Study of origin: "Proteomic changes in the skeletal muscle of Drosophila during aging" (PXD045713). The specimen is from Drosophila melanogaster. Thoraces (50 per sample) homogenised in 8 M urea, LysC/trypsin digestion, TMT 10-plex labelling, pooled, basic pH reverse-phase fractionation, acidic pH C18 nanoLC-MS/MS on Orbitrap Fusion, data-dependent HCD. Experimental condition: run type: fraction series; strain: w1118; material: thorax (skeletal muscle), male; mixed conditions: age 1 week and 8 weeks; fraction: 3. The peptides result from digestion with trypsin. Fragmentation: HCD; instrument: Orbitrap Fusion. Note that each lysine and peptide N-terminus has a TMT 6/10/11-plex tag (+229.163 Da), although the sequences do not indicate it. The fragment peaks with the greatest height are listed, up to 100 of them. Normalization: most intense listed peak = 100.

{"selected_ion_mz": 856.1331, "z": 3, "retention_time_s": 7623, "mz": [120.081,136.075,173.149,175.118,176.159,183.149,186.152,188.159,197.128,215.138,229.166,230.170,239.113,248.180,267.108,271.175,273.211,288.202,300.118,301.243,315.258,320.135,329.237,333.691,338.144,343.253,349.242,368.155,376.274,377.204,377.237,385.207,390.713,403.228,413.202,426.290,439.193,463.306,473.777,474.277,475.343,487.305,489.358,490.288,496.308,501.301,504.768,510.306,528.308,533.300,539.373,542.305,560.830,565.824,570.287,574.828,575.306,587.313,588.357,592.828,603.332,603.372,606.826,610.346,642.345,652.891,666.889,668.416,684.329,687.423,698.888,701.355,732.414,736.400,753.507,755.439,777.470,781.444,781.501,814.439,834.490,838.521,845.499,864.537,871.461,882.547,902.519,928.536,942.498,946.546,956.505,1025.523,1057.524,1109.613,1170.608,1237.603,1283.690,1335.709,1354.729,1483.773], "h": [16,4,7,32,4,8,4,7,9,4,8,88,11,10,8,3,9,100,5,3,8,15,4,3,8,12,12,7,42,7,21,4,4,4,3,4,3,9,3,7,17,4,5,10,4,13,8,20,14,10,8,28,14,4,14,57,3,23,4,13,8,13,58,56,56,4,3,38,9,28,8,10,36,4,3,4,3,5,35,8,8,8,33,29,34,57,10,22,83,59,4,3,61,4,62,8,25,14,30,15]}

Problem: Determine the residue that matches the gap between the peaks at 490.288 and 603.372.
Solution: Measured gap 113.084 versus residue mass 113.084: a match to leucine or isoleucine (L/I).

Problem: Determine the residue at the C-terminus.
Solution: Arginine [R].

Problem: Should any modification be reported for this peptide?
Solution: Yes - oxidation on M1.

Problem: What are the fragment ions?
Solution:
175.12: y(1) +R
288.20: y(2) +L
403.23: y(3) +D
587.31: y(5) +PS
701.36: y(6) +N
814.44: y(7) +L
871.46: y(8) +G
942.50: y(9) +A
1057.52: y(10) +D
1170.61: y(11) +I
1354.73: y(13) +AI
1483.77: y(14) +E
377.20: b(1) +M(+15.99)
490.29: b(2) +L
603.37: b(3) +L
732.41: b(4) +E
845.50: b(5) +L
946.55: b(6) +T
542.31: b(7)++ +H
606.83: b(8)++ +E
1283.69: b(9) +A
642.35: b(9)++
698.89: b(10)++ +I
271.18: y(2)-NH3
570.29: y(5)-NH3
684.33: y(6)-NH3
426.29: b(2)-CH4SO
539.37: b(3)-CH4SO
668.42: b(4)-CH4SO
781.50: b(5)-CH4SO
882.55: b(6)-CH4SO
928.54: b(6)-H2O
533.30: b(7)-H2O++
197.13: int. LT-H2O
215.14: int. LT
239.11: int. TH
267.11: int. HE
300.12: int. PSD
320.14: int. HEA-H2O
338.14: int. HEA
368.16: int. THE
413.20: int. PSDL
439.19: int. THEA
230.17: whole tag

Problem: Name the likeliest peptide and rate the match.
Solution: M(+15.99)LLELTHEAIIDAGLNPSDLR (probable, 90%)

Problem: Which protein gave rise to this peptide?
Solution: Fatty acid synthase (FASN1, B7Z001), residues 221 to 241 (not unique: other genes encoding it, 1).